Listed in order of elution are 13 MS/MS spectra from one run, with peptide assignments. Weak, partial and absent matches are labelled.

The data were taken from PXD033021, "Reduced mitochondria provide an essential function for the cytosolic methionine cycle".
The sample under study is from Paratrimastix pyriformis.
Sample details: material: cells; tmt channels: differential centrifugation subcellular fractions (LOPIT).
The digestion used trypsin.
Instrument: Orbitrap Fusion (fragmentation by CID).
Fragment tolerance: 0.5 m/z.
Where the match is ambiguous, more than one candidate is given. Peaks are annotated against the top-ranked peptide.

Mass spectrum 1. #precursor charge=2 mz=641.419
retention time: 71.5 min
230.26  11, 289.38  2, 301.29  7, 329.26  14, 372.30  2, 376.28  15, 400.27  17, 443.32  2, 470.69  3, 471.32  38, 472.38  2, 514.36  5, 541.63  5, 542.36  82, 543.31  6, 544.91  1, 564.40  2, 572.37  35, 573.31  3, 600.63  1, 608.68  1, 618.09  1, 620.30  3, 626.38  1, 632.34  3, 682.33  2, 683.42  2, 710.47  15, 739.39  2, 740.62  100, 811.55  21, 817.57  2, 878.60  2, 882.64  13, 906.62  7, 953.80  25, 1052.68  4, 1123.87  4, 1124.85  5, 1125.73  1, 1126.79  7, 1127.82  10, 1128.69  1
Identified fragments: {"376.28": "y1", "572.37": "y3", "740.62": "y5", "811.55": "y6", "882.64": "y7", "953.80": "y8", "329.26": "b1", "400.27": "b2", "471.32": "b3", "542.36": "b4", "710.47": "b6", "906.62": "b8", "301.29": "a1", "372.30": "a2", "443.32": "a3", "514.36": "a4", "632.34": "p-H2O(2+)", "472.38": "b3 M+1", "543.31": "b4 M+1", "573.31": "y3 M+1"}
Best candidate: [+229.1629]-VAAAPAPVK[+229.1629] (confidence 99%)
Modified residues: a TMT 6/10/11-plex tag on the N-terminus and a TMT 6/10/11-plex tag on K9 | Formula: C54[13C]8H106N12[15N]2O14 | Order not shown by the fragments: P5-A6, P7-V8

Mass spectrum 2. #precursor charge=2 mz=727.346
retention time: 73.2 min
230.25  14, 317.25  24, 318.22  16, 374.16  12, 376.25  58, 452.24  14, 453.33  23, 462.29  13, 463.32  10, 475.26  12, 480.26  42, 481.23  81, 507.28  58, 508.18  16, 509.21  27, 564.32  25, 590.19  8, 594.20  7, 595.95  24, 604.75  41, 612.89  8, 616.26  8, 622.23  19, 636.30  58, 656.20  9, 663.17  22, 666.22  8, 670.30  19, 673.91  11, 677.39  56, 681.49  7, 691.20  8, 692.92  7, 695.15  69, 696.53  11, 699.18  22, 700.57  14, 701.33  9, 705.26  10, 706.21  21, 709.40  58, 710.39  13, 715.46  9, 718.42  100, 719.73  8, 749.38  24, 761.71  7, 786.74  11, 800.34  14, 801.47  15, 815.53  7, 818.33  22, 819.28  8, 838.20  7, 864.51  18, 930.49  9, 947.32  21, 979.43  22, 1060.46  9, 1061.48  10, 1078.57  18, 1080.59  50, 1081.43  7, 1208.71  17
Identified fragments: {"376.25": "y1", "507.28": "y2", "636.30": "y3", "749.38": "y4", "864.51": "y5", "979.43": "y6", "1080.59": "y7", "604.75": "y8(2+)", "670.30": "y9(2+)", "374.16": "b3", "475.26": "b4", "590.19": "b5", "705.26": "b6", "818.33": "b7", "947.32": "b8", "481.23": "y6-H2O(2+)", "800.34": "b7-H2O", "1060.46": "b9-H2O", "718.42": "p-H2O(2+)", "508.18": "y2 M+1", "819.28": "b7 M+1", "1081.43": "y7 M+1"}
Best candidate: NMQTDDLEMK[+229.1629] (confidence 99%)
Modified residues: a TMT 6/10/11-plex tag on K10 | Formula: C56[13C]4H101N14[15N]O22S2 | Order not shown by the fragments: none

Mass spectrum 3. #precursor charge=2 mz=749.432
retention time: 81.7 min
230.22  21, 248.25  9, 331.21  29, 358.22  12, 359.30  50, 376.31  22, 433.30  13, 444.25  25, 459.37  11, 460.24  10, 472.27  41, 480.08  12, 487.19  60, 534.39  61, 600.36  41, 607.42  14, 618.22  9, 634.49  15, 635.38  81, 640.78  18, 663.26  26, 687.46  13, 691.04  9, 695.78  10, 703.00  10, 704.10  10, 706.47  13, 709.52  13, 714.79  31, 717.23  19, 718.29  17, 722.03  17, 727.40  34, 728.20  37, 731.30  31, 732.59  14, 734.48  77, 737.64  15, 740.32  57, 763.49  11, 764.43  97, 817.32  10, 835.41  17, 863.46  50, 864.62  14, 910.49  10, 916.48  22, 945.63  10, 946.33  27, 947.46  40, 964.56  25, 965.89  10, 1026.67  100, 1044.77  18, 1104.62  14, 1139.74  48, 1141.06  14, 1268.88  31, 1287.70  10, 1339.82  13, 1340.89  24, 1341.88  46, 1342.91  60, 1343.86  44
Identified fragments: {"376.31": "y1", "433.30": "y2", "534.39": "y3", "663.26": "y4", "764.43": "y5", "863.46": "y6", "1026.67": "y7", "1139.74": "y8", "359.30": "b1", "472.27": "b2", "635.38": "b3", "734.48": "b4", "835.41": "b5", "964.56": "b6", "358.22": "y1-H2O", "618.22": "b3-NH3", "1104.62": "b8-H2O", "331.21": "a1", "444.25": "a2", "607.42": "a3", "740.32": "p-H2O(2+)", "864.62": "y6 M+1"}
Best candidate: [+229.1629]-Q[+0.9840]IYVTETGK[+229.1629] (confidence 98%)
Modified residues: a TMT 6/10/11-plex tag on the N-terminus, deamidation on Q1 and a TMT 6/10/11-plex tag on K9 | Formula: C62[13C]8H114N12[15N]2O21 | Order not shown by the fragments: none

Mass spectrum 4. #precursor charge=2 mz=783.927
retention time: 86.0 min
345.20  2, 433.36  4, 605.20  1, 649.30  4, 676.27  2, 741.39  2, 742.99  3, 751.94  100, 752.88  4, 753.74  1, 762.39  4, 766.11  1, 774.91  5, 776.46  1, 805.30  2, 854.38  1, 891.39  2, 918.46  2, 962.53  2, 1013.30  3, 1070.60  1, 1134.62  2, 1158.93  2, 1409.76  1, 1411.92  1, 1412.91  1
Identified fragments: {"433.36": "y2", "649.30": "y4", "762.39": "y5", "962.53": "y7", "345.20": "b1", "676.27": "b4", "805.30": "b5", "918.46": "b6", "1134.62": "b8", "774.91": "p-H2O(2+)"}
Best candidate: [+229.1629]-DM[+15.9949]LAEISQ[+0.9840]GK[+229.1629] (confidence 98%)
Modified residues: a TMT 6/10/11-plex tag on the N-terminus, oxidation on M2, deamidation on Q8 and a TMT 6/10/11-plex tag on K10 | Formula: C61[13C]8H117N13[15N]2O23S | Order not shown by the fragments: M2-L3, S7-Q8, G9-K10

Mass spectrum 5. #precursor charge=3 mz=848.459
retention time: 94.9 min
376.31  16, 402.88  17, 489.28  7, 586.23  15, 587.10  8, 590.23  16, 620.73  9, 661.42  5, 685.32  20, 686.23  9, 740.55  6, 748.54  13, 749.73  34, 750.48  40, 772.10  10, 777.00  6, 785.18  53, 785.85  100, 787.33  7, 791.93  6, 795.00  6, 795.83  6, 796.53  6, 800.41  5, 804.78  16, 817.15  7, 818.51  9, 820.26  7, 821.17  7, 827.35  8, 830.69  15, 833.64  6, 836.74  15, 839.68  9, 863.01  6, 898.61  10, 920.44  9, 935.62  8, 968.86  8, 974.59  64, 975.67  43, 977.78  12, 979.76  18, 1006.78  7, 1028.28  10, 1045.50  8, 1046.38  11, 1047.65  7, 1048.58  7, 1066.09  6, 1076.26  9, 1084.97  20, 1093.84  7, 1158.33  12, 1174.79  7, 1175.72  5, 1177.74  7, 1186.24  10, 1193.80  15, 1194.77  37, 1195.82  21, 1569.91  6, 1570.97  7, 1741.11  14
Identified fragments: {"376.31": "y1", "804.78": "y3", "402.88": "y3(2+)", "1177.74": "y6", "979.76": "y13(2+)", "586.23": "b4", "1047.65": "b8", "1194.77": "b9", "748.54": "b12(2+)", "1084.97": "b16(2+)", "1028.28": "y14-H2O(2+)", "587.10": "b4 M+1", "1195.82": "b9 M+1"}
Best candidate: [+229.1629]-PSGDAYVQFATEEDAK[+229.1629]K[+229.1629] (confidence 99%)
Modified residues: a TMT 6/10/11-plex tag on the N-terminus, a TMT 6/10/11-plex tag on K16 and a TMT 6/10/11-plex tag on K17 | Formula: C105[13C]12H182N23[15N]3O36 | Order not shown by the fragments: P1-D4, A5-Q8, A10-T11, E13-D14, A15-K16

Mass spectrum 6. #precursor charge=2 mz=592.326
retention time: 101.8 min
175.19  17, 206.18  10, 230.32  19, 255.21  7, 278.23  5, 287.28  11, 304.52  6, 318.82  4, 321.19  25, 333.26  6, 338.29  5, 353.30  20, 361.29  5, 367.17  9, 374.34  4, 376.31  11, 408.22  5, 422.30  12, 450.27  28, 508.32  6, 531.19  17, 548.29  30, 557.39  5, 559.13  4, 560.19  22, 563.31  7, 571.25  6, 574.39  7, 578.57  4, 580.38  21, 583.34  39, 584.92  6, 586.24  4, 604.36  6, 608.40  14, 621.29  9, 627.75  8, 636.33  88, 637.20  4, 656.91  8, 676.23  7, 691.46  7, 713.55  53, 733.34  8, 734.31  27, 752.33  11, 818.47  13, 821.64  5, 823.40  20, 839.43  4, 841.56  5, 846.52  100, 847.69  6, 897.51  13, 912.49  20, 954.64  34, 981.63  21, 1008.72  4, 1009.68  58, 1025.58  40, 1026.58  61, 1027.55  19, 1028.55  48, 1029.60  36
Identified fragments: {"175.19": "y1", "338.29": "y2", "548.29": "y4", "734.31": "y5", "897.51": "y6", "287.28": "b1", "450.27": "b2", "636.33": "b3", "733.34": "b4", "846.52": "b5", "1009.68": "b6", "321.19": "y2-NH3", "422.30": "a2", "608.40": "a3", "818.47": "a5", "583.34": "p-H2O(2+)", "637.20": "b3 M+1", "847.69": "b5 M+1"}
Best candidate: [+229.1629]-GYWPLYR (confidence 99%)
Modified residues: a TMT 6/10/11-plex tag on the N-terminus | Formula: C56[13C]4H83N12[15N]O12 | Order not shown by the fragments: none

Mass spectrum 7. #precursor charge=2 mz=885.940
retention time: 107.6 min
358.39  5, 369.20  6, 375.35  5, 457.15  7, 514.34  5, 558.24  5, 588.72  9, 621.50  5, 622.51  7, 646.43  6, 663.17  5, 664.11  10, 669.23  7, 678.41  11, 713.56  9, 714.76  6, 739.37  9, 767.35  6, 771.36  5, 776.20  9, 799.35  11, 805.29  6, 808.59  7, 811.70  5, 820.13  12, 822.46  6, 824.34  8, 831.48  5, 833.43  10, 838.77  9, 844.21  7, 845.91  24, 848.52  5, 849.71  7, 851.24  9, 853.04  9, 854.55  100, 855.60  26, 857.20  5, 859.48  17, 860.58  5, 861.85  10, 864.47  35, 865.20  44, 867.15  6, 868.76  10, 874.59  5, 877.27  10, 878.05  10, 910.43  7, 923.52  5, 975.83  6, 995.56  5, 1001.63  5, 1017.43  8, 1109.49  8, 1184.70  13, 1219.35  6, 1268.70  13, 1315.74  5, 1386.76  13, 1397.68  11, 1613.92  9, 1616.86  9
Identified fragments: {"375.35": "y3", "848.52": "y7", "995.56": "y8", "457.15": "b3", "776.20": "b6", "923.52": "b7", "831.48": "y7-NH3", "1109.49": "y9-NH3", "877.27": "p-H2O(2+)"}
Best candidate: [+229.1629]-GVAMGMFNTEESIR (confidence 60%)

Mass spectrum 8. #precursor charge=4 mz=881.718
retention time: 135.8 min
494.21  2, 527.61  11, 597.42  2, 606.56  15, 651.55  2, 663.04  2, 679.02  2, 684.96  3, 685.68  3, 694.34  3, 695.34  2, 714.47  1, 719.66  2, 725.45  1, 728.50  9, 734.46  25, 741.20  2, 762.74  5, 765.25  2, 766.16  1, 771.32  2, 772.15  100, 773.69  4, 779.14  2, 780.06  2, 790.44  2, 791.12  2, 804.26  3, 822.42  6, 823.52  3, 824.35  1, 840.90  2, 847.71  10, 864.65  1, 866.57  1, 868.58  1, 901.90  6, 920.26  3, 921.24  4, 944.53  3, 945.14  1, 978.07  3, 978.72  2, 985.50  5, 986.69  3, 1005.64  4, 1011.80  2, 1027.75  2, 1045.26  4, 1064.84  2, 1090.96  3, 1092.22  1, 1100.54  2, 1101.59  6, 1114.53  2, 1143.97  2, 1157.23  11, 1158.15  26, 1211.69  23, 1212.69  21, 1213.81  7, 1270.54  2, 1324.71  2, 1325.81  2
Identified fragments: {"494.21": "y4", "694.34": "y6", "765.25": "y7", "985.50": "y9", "1114.53": "y10", "1211.69": "y11", "606.56": "y11(2+)", "1324.71": "y12", "663.04": "y12(2+)", "734.46": "b15(3+)", "1157.23": "b16(2+)", "772.15": "b16(3+)", "695.34": "y6 M+1", "766.16": "y7 M+1", "986.69": "y9 M+1", "1212.69": "y11 M+1", "1325.81": "y12 M+1"}
Best candidate: [+229.1629]-IVRPEWK[+229.1629]PDFGPATFLPEYGATVTGC[+57.0215]R[+0.9840] (confidence 60%)

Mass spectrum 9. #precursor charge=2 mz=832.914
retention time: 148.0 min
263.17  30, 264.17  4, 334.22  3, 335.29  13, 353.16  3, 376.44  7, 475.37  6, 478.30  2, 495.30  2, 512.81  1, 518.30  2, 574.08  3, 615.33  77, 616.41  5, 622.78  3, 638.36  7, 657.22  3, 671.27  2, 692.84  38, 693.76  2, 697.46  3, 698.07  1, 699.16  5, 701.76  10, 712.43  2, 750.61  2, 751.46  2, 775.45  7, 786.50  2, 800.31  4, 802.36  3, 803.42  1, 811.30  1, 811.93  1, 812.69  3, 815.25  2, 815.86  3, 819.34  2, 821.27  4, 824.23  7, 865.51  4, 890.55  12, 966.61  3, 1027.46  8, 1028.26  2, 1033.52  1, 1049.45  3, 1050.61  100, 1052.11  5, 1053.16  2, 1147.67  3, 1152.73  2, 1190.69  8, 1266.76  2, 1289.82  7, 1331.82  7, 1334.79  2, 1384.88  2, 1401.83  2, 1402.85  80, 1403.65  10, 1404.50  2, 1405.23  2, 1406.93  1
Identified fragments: {"263.17": "y2", "334.22": "y3", "518.30": "y5", "615.33": "y6", "775.45": "y7", "478.30": "b2", "890.55": "b6", "1050.61": "b7", "1147.67": "b8", "1331.82": "b10", "1402.85": "b11", "1384.88": "b11-H2O", "824.23": "p-H2O(2+)", "616.41": "y6 M+1", "1403.65": "b11 M+1"}
Best candidate: [+229.1629]-TFPSDLC[+57.0215]PPSAPF (confidence 99%)
Modified residues: a TMT 6/10/11-plex tag on the N-terminus and carbamidomethylation on C7 | Formula: C74[13C]4H114N15[15N]O22S | Order not shown by the fragments: T1-F2, P3-L6, P9-S10, P12-F13

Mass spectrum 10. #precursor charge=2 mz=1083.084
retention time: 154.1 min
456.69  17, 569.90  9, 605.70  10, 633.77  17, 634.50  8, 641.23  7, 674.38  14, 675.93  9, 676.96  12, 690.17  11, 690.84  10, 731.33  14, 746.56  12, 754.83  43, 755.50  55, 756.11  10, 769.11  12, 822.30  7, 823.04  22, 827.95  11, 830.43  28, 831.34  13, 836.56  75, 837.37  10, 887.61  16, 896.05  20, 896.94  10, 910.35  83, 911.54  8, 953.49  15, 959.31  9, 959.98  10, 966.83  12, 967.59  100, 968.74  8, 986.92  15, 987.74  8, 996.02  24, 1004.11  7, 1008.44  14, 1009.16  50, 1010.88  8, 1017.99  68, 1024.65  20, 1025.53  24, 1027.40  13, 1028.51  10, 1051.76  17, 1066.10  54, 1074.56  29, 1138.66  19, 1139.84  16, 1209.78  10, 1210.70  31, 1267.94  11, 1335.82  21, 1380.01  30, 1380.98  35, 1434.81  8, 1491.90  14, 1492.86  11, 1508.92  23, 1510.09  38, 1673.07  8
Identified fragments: {"1027.40": "y9", "1335.82": "y12", "1434.81": "y13", "674.38": "b4", "731.33": "b5", "830.43": "b6", "887.61": "b7", "1024.65": "b8", "1138.66": "b9", "1209.78": "b10", "1380.01": "b12", "1508.92": "b13", "836.56": "b14(2+)", "910.35": "b15(2+)", "1017.99": "b17(2+)", "1491.90": "y14 or b13-NH3", "831.34": "b6 M+1", "1028.51": "y9 M+1", "1139.84": "b9 M+1"}
Best candidate: [+229.1629]-LLFAGVGHNAGIEYFNTL (confidence 99%)
Modified residues: a TMT 6/10/11-plex tag on the N-terminus | Formula: C99[13C]4H154N23[15N]O27 | Order not shown by the fragments: L1-A4, G11-I12, N16-T17

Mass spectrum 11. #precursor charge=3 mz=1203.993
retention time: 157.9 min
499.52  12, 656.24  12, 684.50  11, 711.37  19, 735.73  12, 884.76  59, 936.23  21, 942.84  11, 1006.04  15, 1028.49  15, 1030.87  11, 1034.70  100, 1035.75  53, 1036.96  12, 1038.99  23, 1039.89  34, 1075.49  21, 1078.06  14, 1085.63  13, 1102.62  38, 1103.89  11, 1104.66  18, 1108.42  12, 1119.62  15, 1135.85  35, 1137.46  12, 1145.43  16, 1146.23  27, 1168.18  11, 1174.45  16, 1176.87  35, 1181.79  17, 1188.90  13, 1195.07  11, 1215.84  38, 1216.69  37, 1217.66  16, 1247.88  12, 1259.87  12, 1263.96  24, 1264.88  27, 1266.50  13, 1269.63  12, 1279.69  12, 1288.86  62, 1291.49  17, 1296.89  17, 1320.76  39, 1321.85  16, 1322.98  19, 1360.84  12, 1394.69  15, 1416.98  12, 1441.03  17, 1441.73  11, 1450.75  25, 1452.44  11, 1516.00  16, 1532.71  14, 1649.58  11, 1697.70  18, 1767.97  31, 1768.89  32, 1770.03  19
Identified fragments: {"711.37": "y4", "1034.70": "y7", "1135.85": "y8", "1263.96": "y9", "1320.76": "y10", "1532.71": "y12", "684.50": "b5", "1102.62": "b8", "1215.84": "b9", "1767.97": "b15", "884.76": "b15(2+)", "1038.99": "b18(2+)", "1145.43": "b20(2+)", "1516.00": "y12-NH3", "1188.90": "y21-H2O(2+)", "1441.03": "b26-H2O(2+) or b12", "1035.75": "y7 M+1", "1216.69": "b9 M+1", "1321.85": "y10 M+1", "1768.89": "b15 M+1"}
Best candidate: [+229.1629]-GAQVVEC[+57.0215]ELPAGQQAPLVVLGQTPLLGM[+15.9949]MK[+229.1629] at M+1 (confidence 50%); or [+229.1629]-GAQVVEC[+57.0215]ELPAGQQ[+0.9840]APLVVLGQTPLLGM[+15.9949]MK[+229.1629] (confidence 10%); or [+229.1629]-GAQVVEC[+57.0215]ELPAGQ[+0.9840]QAPLVVLGQTPLLGM[+15.9949]MK[+229.1629] (confidence 10%); or [+229.1629]-GAQVVEC[+57.0215]ELPAGQQ[+0.9840]APLVVLGQTPLLGMM[+15.9949]K[+229.1629] (confidence 10%)

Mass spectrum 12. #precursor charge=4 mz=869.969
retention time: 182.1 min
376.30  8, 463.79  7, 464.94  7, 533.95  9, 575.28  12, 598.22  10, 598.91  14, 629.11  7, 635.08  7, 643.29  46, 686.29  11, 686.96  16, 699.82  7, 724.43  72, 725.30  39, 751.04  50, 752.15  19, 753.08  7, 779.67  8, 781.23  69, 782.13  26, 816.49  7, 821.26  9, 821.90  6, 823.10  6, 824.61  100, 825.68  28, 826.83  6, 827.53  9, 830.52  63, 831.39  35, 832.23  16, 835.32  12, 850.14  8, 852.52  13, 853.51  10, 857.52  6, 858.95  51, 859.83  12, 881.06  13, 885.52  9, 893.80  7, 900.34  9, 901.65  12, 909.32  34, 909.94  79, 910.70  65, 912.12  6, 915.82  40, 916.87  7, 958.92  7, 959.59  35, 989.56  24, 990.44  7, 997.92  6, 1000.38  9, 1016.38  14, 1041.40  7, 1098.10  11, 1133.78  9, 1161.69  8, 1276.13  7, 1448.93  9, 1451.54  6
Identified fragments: {"376.30": "y1", "629.11": "y9(2+)", "686.29": "y10(2+)", "751.04": "y11(2+)", "824.61": "y12(2+)", "881.06": "y13(2+)", "909.94": "y14(2+)", "958.92": "y15(2+)", "827.53": "y20(3+)", "1276.13": "y21(2+)", "724.43": "b12(2+)", "781.23": "b13(2+)", "830.52": "b14(2+)", "858.95": "b15(2+)", "915.82": "b16(2+)", "1161.69": "b20(2+)", "850.14": "b15-H2O(2+)"}
Best candidate: [+229.1629]-AIAALQEASEAYLVGLFEDTNLC[+57.0215]AIHAK[+229.1629] (confidence 90%)
Modified residues: a TMT 6/10/11-plex tag on the N-terminus, carbamidomethylation on C23 and a TMT 6/10/11-plex tag on K28 | Formula: C150[13C]8H252N36[15N]2O47S | Order not shown by the fragments: A1-E7, S9-Y12, N21-A27

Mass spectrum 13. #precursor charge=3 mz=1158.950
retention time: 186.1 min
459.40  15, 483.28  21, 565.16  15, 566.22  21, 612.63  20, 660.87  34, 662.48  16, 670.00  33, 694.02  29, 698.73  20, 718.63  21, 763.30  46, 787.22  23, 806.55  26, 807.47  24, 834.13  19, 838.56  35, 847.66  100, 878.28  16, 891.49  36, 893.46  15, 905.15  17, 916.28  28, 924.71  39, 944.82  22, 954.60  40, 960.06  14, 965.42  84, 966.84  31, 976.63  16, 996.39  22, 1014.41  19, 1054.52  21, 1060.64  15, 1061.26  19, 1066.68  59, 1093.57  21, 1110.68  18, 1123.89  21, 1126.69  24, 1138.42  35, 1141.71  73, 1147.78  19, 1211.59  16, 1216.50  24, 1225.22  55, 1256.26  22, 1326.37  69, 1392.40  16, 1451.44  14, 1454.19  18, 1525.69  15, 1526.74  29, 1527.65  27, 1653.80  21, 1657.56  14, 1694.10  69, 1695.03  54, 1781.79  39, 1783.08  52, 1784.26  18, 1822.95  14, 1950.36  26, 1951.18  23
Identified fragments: {"565.16": "y4", "806.55": "y6", "1054.52": "y8", "1141.71": "y9", "1525.69": "y13", "1694.10": "y15", "847.66": "y15(2+)", "1822.95": "y16", "976.63": "y17(2+)", "1454.19": "y27(2+)", "924.71": "b6", "1066.68": "b8", "1123.89": "b9", "891.49": "b15(2+)", "1950.36": "b17", "1211.59": "b22(2+)", "1060.64": "y19-H2O(2+)", "966.84": "b17-H2O(2+)", "1326.37": "b24-H2O(2+)", "1695.03": "y15 M+1", "1951.18": "b17 M+1"}
Best candidate: [+229.1629]-LLLNQIAAGTLDAEEPAPSSLSTFLQN[+0.9840]FQR (confidence 40%); or [+229.1629]-LLLNQIAAGTLDAEEPAPSSLSTFLQNFQ[+0.9840]R (confidence 35%); or [+229.1629]-LLLNQIAAGTLDAEEPAPSSLSTFLQ[+0.9840]NFQR (confidence 10%)